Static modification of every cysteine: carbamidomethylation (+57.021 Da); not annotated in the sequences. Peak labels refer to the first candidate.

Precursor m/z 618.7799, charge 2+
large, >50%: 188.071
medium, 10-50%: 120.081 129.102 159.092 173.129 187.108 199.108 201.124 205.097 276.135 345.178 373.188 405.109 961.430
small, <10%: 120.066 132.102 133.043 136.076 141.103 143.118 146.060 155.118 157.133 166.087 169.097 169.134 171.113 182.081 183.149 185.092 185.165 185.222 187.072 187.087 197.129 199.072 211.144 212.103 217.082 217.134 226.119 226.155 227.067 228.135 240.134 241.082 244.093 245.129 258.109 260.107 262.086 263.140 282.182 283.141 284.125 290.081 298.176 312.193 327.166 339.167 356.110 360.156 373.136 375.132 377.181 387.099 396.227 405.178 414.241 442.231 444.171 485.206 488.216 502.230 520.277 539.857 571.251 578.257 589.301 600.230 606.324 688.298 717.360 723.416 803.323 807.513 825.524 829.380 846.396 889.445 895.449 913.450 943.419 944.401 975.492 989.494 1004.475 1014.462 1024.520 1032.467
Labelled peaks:
y1: 205.097
y2: 276.135
b3: 345.178
b4: 442.231
b5: 589.301
b6: 717.360
b7: 846.396
b8: 961.430
b9: 1032.467
y1-H2O: 187.087
b3-H2O: 327.166
b7-NH3: 829.380
b8-H2O: 943.419
b8-NH3: 944.401
b9-H2O: 1014.462
a9: 1004.475
internal DPF: 360.156
internal QED: 373.136
internal PFQ: 373.188
internal FQE: 405.178
internal QEDA: 444.171
internal DPFQ: 488.216
internal PFQE: 502.230
internal PFQEDA: 688.298
immonium F: 120.081
immonium W: 159.092
Match: KTDPFQEDAW (confidence 99%)
Formula: C56H77N13O19
Precursor mass error: -0.5 ppm
Intensity explained: 35%
Backbone bonds with an ion: 7 of 9
Protein match: Intestinal acid phosphatase (pho-1, Q19076)
Protein positions: 46-55
Protein's organism: Caenorhabditis elegans
Measured neutral mass: 1235.545 Da
Residues the ladder does not order: K1-D3

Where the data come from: This sample is of Caenorhabditis elegans origin. Experimental condition: strain: syp-4::ha(ie29); gfp::cosa-1(meIs8); genotype: HA-tagged SYP-4, GFP-tagged COSA-1; material: meiotic nuclei from germline; time: young adult (48 hours after L1); medium: peptone-enriched nematode growth medium with E. coli OP50; treatment: bait: anti-HA antibody (SYP-4::HA); extract: anti-HA immunoprecipitation, in-gel digestion. The proteins were cleaved with chymotrypsin.